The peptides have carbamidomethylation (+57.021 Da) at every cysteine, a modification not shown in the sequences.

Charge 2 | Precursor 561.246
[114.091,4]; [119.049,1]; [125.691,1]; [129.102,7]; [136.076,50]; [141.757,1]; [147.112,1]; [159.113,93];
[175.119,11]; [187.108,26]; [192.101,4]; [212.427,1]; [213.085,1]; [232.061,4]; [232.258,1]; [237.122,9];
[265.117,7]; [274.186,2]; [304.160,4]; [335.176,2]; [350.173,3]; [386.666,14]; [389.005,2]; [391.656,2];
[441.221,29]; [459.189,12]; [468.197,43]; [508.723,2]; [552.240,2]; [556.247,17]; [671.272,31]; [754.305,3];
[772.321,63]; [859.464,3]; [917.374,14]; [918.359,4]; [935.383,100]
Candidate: SVYTDDHER
Estimated confidence: firm
Mods: none | Intensity explained: 93% | Bonds covered: 7 of 8 | Taxon: Homo sapiens | Observed mass: 1120.477 Da
Assigned peaks: {"935.38": "y7+", "159.11": "a2+", "772.32": "y6+", "136.08": "Imm-Y", "468.20": "y7++", "671.27": "y5+", "441.22": "y3+", "187.11": "b2+", "556.25": "y4+", "386.67": "y6++", "917.37": "y7-H2O+", "459.19": "y7-H2O++", "175.12": "y1+", "237.12": "internal YT-CO", "265.12": "internal YT", "918.36": "y7-NH3+", "304.16": "y2+", "754.31": "y6-H2O+", "350.17": "b3+", "552.24": "parent-H2O++", "508.72": "y8-H2O++"}

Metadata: The sample analysed here came from Homo sapiens. Spectra were acquired by HCD fragmentation.